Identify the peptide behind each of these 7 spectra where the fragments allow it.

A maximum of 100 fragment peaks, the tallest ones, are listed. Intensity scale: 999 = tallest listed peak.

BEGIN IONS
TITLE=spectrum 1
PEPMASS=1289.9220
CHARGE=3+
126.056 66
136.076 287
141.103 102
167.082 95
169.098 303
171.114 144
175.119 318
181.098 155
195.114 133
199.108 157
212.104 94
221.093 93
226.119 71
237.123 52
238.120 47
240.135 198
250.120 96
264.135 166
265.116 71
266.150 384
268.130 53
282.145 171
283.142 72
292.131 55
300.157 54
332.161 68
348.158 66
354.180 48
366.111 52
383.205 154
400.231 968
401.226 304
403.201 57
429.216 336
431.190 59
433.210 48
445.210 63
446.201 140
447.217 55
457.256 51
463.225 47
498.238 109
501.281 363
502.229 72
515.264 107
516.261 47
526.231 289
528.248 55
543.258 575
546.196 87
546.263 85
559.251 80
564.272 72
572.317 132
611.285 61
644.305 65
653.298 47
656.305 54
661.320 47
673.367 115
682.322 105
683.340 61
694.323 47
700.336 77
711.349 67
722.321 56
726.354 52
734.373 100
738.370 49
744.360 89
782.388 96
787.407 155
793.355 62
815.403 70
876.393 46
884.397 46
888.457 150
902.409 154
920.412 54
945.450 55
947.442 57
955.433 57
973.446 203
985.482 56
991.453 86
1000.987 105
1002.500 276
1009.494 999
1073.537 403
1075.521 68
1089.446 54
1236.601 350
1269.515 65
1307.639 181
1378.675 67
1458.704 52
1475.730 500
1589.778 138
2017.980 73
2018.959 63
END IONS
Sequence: YGAPTS(+79.97)PTYAPTPTTYTPPAYNPAAYANTNTATPQR (0.70); alternatively YGAPT(+79.97)SPTYAPTPTTYTPPAYNPAAYANTNTATPQR (0.10); alternatively YGAPTSPT(+79.97)YAPTPTTYTPPAYNPAAYANTNTATPQR (0.10)
Organism: Neurospora crassa
Observed mass: 3866.744 Da
Identified fragments, assuming the first: imm(Y) (136.076), int. AP-CO (141.103), int. AP (169.098), int. PT-CO (171.114), y1 (175.119), int. PT-H2O (181.098), int. PP (195.114), int. PT (199.108), int. NP (212.104), b2 (221.093), int. PQ (226.119), int. PAA (240.135), a3 (264.135), int. PPA (266.150), int. TPT-H2O (282.145), int. NPA (283.142), b3 (292.131), int. TPT (300.157), int. YAP (332.161), int. NPAA (354.180), y3-NH3 (383.205), y3 (400.231), int. PAAY (403.201), int. PPAY (429.216), int. NTNT (431.190), int. PTYA (433.210), y4 (501.281), int. PPAYN (543.258), b6-H3PO4 (559.251), int. PTTYT (564.272), y5 (572.317), b7-H3PO4 (656.305), int. PTPTTY (661.320), y6 (673.367), y14²⁺ (738.370), y7 (787.407), y8 (888.457), b9-H3PO4 (920.412), y9-NH3 (985.482), b10-H3PO4 (991.453), y19-NH3²⁺ (1000.987), y9 (1002.500), y19²⁺ (1009.494), y10 (1073.537), y11 (1236.601), b12-H2O (1269.515), y12 (1307.639), y13 (1378.675), y14-NH3 (1458.704), y14 (1475.730), y15 (1589.778), y19 (2017.980)

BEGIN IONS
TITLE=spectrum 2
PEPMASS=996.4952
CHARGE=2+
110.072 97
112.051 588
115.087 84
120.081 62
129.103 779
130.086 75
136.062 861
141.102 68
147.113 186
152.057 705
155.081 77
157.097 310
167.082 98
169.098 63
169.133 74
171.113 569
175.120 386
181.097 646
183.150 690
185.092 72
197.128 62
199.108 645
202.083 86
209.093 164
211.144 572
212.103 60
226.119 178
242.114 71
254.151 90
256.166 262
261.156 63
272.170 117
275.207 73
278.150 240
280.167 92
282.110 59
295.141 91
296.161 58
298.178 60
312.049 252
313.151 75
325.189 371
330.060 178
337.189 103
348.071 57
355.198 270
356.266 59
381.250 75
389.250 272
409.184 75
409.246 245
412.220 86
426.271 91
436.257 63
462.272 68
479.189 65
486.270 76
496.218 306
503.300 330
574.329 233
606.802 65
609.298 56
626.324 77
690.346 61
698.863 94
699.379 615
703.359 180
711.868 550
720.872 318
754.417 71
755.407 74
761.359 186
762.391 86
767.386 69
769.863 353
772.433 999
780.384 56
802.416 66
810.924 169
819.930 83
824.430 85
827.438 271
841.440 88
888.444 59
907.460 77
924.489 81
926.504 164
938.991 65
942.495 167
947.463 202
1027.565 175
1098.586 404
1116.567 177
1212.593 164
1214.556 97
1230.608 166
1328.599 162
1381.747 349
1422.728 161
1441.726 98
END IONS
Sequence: VGVPTPINSSTS(+79.97)PTANGGKK (0.95)
Theoretical neutral mass: 1990.9725 Da
Precursor error: +1.7 ppm
Cleavages seen: 11 of 19
Organism: Neurospora crassa
Observed mass: 1990.976 Da
Identified fragments: a2 (129.103), y1-NH3 (130.086), y1 (147.113), b2 (157.097), int. GVP (254.151), b3 (256.166), y2 (275.207), int. PTP-H2O (278.150), int. VPT-H2O (280.167), int. PTP (296.161), int. VPT (298.178), int. PIN (325.189), int. GVPT (355.198), y4 (389.250), int. PTPI (409.246), int. PINS (412.220), b5-H2O (436.257), y5-NH3 (486.270), y5 (503.300), y6 (574.329), y15-H3PO4²⁺ (720.872), y8-H2O (754.417), y8-NH3 (755.407), y15-NH3²⁺ (761.359), y15²⁺ (769.863), y8 (772.433), y17-H3PO4²⁺ (819.930), y9-H3PO4 (841.440), y10-H3PO4 (942.495), y12-H3PO4 (1116.567), y12 (1214.556), y13-H3PO4 (1230.608), y13 (1328.599)

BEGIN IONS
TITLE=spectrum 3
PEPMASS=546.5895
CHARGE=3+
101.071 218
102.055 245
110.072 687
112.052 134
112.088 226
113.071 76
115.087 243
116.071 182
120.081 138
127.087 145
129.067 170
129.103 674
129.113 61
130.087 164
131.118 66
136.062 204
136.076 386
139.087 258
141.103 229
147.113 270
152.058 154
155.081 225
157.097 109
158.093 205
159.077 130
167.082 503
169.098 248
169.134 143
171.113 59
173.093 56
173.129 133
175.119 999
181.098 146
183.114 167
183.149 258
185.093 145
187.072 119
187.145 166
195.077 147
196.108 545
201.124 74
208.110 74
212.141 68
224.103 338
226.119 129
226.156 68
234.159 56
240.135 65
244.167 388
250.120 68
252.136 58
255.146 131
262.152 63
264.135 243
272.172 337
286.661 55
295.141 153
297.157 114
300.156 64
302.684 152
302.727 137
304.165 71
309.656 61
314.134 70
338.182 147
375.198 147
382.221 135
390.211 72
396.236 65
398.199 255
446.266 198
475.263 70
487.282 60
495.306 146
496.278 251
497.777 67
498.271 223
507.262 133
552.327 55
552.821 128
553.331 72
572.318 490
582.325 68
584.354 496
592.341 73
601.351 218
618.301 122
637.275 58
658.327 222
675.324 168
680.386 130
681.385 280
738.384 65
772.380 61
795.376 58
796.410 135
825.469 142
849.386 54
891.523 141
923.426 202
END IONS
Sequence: TLS(+79.97)NPATETAPAAASR (0.45); alternatively TLSNPATET(+79.97)APAAASR (0.25); alternatively TLSNPAT(+79.97)ETAPAAASR (0.15); alternatively T(+79.97)LSNPATETAPAAASR (0.05)
Organism: Neurospora crassa
Observed mass: 1636.747 Da
Identified fragments, assuming the first: imm(E) (102.055), imm(R-NH3) (112.088), imm(R) (129.113), y1-NH3 (158.093), y1 (175.119), a2 (187.145), y2 (262.152), y6²⁺ (286.661), b4-H3PO4 (398.199), y5 (475.263), y6 (572.318)

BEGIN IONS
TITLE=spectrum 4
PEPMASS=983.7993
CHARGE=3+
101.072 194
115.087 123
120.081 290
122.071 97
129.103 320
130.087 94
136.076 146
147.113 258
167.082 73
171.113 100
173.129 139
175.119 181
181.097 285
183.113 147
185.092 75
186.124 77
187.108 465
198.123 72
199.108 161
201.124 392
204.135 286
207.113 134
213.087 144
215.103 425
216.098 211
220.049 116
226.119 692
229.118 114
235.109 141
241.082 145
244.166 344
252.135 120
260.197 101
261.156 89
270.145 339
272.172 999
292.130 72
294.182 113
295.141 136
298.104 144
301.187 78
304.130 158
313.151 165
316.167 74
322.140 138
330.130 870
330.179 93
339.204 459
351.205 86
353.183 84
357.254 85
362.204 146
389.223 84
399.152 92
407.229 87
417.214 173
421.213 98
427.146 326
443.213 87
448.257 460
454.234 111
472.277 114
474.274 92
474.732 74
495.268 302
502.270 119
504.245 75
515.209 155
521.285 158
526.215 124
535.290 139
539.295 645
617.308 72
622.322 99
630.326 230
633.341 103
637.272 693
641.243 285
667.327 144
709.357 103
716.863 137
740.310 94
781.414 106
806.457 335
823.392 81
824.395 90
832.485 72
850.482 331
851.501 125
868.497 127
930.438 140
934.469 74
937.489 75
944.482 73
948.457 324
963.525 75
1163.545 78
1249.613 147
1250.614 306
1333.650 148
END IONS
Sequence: DVDLPQLYQPSQSDSLSQPTIPTS(+79.97)PR (0.80); alternatively DVDLPQLYQPSQSDSLSQPTIPT(+79.97)SPR (0.10)
Organism: Neurospora crassa
Observed mass: 2948.376 Da
Identified fragments, assuming the first: imm(Q) (101.072), imm(Y) (136.076), y1 (175.119), a2 (187.108), b2 (215.103), y2 (272.172), int. QPS-H2O (295.141), int. QPS (313.151), b3 (330.130), int. LPQ (339.204), b4 (443.213), int. DLPQ (454.234), y8²⁺ (474.732), int. PQLY (502.270), int. PSQSD (515.209), y5-H3PO4 (539.295), int. PQLYQ (630.326), y12-H3PO4²⁺ (633.341), y5 (637.272), b7 (781.414), y8-H3PO4 (850.482), y8-H2O (930.438), b8 (944.482), y8 (948.457), y10 (1163.545)

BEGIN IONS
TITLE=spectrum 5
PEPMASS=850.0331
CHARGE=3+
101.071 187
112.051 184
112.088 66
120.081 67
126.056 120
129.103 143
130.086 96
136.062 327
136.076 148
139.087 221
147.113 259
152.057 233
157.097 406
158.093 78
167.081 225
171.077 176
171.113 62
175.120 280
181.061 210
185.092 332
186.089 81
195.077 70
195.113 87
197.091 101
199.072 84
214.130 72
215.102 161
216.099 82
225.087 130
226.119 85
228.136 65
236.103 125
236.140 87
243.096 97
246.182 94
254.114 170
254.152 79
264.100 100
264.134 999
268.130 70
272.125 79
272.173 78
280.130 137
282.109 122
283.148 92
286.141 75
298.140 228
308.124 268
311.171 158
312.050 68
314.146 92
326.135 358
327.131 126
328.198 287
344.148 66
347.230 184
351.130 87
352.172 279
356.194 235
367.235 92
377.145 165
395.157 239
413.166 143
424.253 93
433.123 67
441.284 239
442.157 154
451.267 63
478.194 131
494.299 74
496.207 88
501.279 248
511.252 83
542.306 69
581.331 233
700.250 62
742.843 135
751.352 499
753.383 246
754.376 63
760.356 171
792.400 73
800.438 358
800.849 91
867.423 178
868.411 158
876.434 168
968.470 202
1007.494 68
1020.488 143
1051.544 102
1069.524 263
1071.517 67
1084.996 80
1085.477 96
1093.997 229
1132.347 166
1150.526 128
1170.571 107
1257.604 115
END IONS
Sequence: S(+79.97)PPPPTSQPHSGYDGSPYQQQGR (0.15); alternatively SPPPPTSQPHSGY(+79.97)DGSPYQQQGR (0.15); alternatively SPPPPTSQPHS(+79.97)GYDGSPYQQQGR (0.10); alternatively SPPPPTSQPHSGYDGS(+79.97)PYQQQGR (0.10)
Observed mass: 2547.077 Da
Identified fragments, assuming the first: imm(Q) (101.071), imm(R-NH3) (112.088), imm(Y) (136.076), y1-NH3 (158.093), b2-H3PO4 (167.081), y1 (175.120), y2-H2O (214.130), b3-H3PO4 (264.134), y7 (876.434), y9 (1020.488), y20-H2O²⁺ (1084.996), y20-NH3²⁺ (1085.477), y20²⁺ (1093.997)

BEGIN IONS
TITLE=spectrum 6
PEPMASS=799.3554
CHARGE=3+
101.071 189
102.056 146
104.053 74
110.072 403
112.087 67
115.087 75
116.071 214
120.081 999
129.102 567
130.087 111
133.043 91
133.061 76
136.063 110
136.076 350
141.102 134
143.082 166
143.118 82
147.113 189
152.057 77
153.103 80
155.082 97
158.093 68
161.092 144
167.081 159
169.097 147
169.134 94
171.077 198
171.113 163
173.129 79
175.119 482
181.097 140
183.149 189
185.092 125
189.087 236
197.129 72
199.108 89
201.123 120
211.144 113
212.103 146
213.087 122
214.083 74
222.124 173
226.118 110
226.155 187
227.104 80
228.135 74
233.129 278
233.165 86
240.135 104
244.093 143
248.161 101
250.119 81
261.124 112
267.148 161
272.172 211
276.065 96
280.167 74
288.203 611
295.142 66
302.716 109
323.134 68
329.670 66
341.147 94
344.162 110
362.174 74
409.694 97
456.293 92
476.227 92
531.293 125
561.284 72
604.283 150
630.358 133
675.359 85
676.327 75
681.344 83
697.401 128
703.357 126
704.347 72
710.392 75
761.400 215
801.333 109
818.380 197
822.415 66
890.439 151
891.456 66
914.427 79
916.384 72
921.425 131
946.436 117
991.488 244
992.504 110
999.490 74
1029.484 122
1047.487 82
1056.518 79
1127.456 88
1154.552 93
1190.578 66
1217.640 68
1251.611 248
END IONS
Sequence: RSYS(+79.97)QVDQTPYTEMVQDLR (0.65); alternatively RS(+79.97)YSQVDQTPYTEMVQDLR (0.35)
Organism: Neurospora crassa
Observed mass: 2395.044 Da
Identified fragments, assuming the first: imm(Q) (101.071), imm(E) (102.056), imm(M) (104.053), imm(R-NH3) (112.087), imm(Y) (136.076), y1-NH3 (158.093), y1 (175.119), y2 (288.203), int. TPY-H2O (344.162), int. TPY (362.174), b7-H3PO4²⁺ (409.694), b4-H3PO4 (476.227), y4 (531.293), b5-H3PO4 (604.283), y5 (630.358), b6-H3PO4 (703.357), y6 (761.400), b6 (801.333), b7-H3PO4 (818.380), y7 (890.439), b8-H3PO4 (946.436), y8 (991.488), b9-H3PO4 (1047.487), b9-H2O (1127.456), y9 (1154.552), y10 (1251.611)

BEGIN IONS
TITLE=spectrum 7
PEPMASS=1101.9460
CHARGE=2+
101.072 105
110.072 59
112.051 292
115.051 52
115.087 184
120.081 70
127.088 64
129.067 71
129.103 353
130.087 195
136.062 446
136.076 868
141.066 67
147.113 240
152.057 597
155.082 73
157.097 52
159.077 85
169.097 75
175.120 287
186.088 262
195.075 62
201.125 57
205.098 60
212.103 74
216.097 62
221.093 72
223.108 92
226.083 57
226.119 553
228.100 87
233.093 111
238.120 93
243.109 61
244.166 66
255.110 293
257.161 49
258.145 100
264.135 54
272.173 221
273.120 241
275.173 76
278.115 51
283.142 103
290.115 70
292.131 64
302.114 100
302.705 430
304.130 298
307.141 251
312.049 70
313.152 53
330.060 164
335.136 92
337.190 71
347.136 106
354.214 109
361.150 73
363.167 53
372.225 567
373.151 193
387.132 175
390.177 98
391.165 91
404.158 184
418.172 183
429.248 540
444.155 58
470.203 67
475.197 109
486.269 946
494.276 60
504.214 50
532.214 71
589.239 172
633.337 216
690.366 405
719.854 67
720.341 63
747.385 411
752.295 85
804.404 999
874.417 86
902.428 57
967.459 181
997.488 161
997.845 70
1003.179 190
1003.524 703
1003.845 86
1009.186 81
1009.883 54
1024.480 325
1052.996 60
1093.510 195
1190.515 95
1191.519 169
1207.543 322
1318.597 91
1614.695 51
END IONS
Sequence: GGASYGGGYQNS(+79.97)GYGGGFGGPQK (0.99)
Theoretical neutral mass: 2201.8804 Da
Precursor error: -1.3 ppm
Cleavages seen: 14 of 22
Organism: Neurospora crassa
Observed mass: 2201.877 Da
Identified fragments: imm(Q) (101.072), b2 (115.051), imm(F) (120.081), int. GP-CO (127.088), int. GA (129.067), y1-H2O (129.103), y1-NH3 (130.087), imm(Y) (136.076), int. AS-H2O (141.066), y1 (147.113), int. GP (155.082), int. AS (159.077), b3 (186.088), int. GF (205.098), int. GGP (212.103), int. GAS (216.097), int. YG (221.093), int. PQ (226.119), int. QN (243.109), b4-H2O (255.110), y2-H2O (257.161), y2-NH3 (258.145), int. YQ-CO (264.135), b4 (273.120), y2 (275.173), int. YGG (278.115), int. GPQ (283.142), int. YQ (292.131), int. YGGG (335.136), y3-H2O (354.214), y3 (372.225), b5-H2O (418.172), y4 (429.248), b6-H2O (475.197), y5 (486.269), b7-H2O (532.214), b8-H2O (589.239), y6 (633.337), y7 (690.366), y8 (747.385), b9-H2O (752.295), y9 (804.404), y10 (967.459), y11 (1024.480), y12-H3PO4 (1093.510), y13-H3PO4 (1207.543)

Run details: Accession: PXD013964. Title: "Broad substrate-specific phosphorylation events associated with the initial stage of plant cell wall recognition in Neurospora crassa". Organism(s): Neurospora crassa. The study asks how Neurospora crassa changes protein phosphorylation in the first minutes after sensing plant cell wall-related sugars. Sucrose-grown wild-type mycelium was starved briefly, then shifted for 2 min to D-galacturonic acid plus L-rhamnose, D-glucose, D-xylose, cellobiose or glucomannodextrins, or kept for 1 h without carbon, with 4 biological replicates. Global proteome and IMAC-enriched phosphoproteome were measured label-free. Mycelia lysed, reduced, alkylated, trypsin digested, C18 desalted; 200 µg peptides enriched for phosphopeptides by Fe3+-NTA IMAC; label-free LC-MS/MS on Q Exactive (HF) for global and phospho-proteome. Peptides were generated by digestion with trypsin.